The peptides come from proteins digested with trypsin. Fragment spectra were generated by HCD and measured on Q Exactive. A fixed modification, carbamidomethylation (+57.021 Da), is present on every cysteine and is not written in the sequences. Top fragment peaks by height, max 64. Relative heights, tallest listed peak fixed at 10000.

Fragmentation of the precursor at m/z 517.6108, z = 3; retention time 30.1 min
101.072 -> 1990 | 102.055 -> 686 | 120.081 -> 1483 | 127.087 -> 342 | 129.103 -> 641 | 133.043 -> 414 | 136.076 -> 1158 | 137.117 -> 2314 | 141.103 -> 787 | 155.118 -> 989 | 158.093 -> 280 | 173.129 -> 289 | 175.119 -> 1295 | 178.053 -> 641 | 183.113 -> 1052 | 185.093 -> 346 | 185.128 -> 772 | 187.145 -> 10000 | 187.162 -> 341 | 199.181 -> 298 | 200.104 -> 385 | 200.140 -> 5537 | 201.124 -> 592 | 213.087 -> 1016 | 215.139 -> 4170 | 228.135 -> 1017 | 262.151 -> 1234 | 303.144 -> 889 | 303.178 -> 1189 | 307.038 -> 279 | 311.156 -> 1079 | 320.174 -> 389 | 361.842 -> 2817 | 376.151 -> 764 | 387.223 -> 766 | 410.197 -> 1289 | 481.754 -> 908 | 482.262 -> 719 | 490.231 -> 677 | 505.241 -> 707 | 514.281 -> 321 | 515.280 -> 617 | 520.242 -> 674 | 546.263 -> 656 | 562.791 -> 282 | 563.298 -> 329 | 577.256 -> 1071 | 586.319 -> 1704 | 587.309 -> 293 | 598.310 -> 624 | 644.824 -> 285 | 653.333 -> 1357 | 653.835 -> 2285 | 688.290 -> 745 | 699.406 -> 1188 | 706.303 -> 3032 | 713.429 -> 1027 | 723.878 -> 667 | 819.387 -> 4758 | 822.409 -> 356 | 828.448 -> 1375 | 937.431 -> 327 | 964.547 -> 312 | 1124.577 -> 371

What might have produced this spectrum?
NIQACK[+8.0142]ELAQTTR[+10.0083], 99%

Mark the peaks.
101.072: immonium Q, 102.055: immonium E, 133.043: immonium C(cam), 185.128: y1, 200.140: a2, 228.135: b2, 387.223: y3, 410.197: b4-NH3, 515.280: y4, 562.791: y9++, 563.298: y9++ isotope, 586.319: y5, 598.310: y10++, 653.333: y11-H2O++, 653.835: y11-NH3++, 699.406: y6, 828.448: y7, 964.547: y8, 1124.577: y9